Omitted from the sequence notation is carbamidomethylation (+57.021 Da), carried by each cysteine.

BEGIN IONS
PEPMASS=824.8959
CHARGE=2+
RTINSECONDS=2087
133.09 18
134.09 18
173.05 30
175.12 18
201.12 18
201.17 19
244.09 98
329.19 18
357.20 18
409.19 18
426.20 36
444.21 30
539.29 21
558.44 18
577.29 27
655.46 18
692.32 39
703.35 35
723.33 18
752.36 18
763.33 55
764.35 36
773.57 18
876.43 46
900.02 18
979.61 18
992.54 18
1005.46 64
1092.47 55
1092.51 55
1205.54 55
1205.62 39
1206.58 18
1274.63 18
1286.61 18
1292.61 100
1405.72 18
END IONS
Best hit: DGALSLSEIADCLER [99%]
Modifications: only the fixed ones | Molecular formula: C67H113N19O27S | Calculated mass: 1647.7774 Da | Bonds covered: 10 of 14 | Stretches of unproven order: D1-G2, A10-D11, C12-E14
Assignments: 173.05 [b2] | 175.12 [y1] | 201.12 [int. LS] | 244.09 [b3] | 426.20 [b5-18] | 444.21 [b5] | 539.29 [b6-18] | 577.29 [y4] | 703.35 [y12(2+)] | 763.33 [y6] | 876.43 [y7] | 1005.46 [y8] | 1092.51 [y9] | 1274.63 [y11-18] | 1292.61 [y11] | 1405.72 [y12]

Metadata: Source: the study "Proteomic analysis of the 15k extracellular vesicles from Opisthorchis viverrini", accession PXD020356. Derived from Opisthorchis viverrini. Recorded for this sample: material: extracellular vesicles pelleting at 15,000 g (microvesicles); extract: EV cargo (luminal) proteins. Digestion: trypsin. Data acquired on TripleTOF 6600.